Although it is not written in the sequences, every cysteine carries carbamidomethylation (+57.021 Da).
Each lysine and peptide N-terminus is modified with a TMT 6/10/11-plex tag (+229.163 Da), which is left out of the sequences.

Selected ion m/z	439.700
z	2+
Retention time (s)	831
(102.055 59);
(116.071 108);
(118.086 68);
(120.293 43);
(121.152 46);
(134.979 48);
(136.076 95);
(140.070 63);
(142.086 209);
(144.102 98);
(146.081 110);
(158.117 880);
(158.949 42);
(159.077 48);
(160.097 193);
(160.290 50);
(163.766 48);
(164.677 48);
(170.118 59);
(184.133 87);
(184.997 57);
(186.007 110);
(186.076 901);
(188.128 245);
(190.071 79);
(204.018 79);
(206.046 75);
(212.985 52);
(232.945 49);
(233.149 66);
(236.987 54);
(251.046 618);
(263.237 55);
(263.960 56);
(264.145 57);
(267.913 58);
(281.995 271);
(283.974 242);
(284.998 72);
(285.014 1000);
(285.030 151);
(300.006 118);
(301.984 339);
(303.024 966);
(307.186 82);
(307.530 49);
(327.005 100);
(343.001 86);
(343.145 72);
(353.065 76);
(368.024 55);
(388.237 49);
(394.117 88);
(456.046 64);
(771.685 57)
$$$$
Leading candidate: unknown

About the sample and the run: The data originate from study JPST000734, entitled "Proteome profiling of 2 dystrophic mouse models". Taxonomy: Mus musculus. Digestion was done with trypsin. Fragment spectra were generated by HCD and measured on Q Exactive.